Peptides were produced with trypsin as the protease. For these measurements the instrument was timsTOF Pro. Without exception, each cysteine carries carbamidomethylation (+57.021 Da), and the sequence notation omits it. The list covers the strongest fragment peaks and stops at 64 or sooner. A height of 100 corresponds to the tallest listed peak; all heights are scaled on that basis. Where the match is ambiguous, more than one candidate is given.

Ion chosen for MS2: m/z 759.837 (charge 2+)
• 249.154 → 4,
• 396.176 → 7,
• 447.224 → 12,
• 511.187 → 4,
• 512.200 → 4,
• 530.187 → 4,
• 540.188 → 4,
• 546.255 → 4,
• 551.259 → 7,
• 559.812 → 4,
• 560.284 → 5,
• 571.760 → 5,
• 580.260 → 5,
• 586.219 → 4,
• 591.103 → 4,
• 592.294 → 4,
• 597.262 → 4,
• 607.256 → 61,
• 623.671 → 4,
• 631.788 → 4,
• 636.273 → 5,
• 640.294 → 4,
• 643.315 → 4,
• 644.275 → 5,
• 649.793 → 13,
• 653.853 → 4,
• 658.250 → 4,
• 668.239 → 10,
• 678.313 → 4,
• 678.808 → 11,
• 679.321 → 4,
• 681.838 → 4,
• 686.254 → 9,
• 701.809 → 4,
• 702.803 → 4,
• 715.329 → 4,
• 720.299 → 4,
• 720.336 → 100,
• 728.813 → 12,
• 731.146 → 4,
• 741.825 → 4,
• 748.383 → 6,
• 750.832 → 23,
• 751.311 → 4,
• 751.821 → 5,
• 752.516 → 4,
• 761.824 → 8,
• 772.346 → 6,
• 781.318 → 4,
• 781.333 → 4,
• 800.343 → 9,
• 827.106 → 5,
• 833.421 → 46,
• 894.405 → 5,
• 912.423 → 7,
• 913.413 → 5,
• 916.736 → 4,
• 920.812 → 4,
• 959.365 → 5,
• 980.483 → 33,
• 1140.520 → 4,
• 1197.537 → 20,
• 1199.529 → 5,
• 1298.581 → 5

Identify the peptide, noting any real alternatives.
  YGTGCFLLCNTGR (very strong, 99%)

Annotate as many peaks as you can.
{"y6": 720.34, "y5": 607.26, "y7": 833.42, "y8": 980.48, "precursor-H2O²⁺": 750.83, "y10": 1197.54, "y11²⁺": 649.79, "y4": 447.22, "b6-H2O": 668.24, "b6": 686.25, "b8": 912.42, "y11": 1298.58, "b8-H2O": 894.41, "b7-H2O": 781.33, "y12²⁺": 678.31, "y9": 1140.52}

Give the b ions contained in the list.
b6 and b8.

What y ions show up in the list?
y4, y5, y6, y7, y8, y9, y10, y11 and y12.

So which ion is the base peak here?
It is y6 at m/z 720.336: the last 6 residues (LCNTGR), charge 1+.